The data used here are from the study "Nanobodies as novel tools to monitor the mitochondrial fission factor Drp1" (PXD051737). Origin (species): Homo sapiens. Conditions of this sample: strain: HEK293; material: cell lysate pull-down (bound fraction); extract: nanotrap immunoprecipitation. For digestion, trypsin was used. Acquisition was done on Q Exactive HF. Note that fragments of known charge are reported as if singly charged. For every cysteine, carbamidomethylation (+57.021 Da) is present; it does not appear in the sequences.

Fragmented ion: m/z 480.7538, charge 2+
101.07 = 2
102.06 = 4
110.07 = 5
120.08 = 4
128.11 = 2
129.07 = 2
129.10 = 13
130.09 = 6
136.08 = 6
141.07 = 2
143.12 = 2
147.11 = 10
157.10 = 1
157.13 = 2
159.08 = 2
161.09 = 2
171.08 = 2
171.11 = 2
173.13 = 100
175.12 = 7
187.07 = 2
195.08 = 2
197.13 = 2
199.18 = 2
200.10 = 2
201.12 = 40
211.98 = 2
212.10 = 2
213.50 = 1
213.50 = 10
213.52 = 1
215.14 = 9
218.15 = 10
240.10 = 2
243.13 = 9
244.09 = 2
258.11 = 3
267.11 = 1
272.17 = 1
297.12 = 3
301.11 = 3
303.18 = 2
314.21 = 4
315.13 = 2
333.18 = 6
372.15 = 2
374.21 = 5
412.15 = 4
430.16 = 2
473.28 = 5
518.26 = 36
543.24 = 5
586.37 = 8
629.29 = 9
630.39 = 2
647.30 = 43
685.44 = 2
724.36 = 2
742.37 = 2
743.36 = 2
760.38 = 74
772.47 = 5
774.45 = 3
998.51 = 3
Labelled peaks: immonium Q = 101.07, immonium E = 102.06, y1-H2O+ = 129.10, y1-NH3+ = 130.09, y1+ = 147.11, internal EG-CO = 159.08, a2+ = 173.13, internal EG = 187.07, b2+ = 201.12, internal LE-CO = 215.14, y2+ = 218.15, internal LE = 243.13, internal QD = 244.09, internal EGQ-H2O = 297.12, internal GQD = 301.11, b3+ = 314.21, internal EGQ = 315.13, y3+ = 333.18, internal GQDA = 372.15, internal EGQD = 430.16, y5+ = 518.26, y6-H2O+ = 629.29, y6+ = 647.30, y7-H2O+ = 742.37, b7+ = 743.36, y7+ = 760.38
Best match: SLLEGQDAK
Certainty: high
PTMs: none
Molecular formula: C40H69N11O16
Monoisotopic mass: 959.4924 Da
Mass error: +0.7 ppm
Matched intensity: 77%
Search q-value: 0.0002
Order not fixed by the main ion series: S1-L2, G5-Q6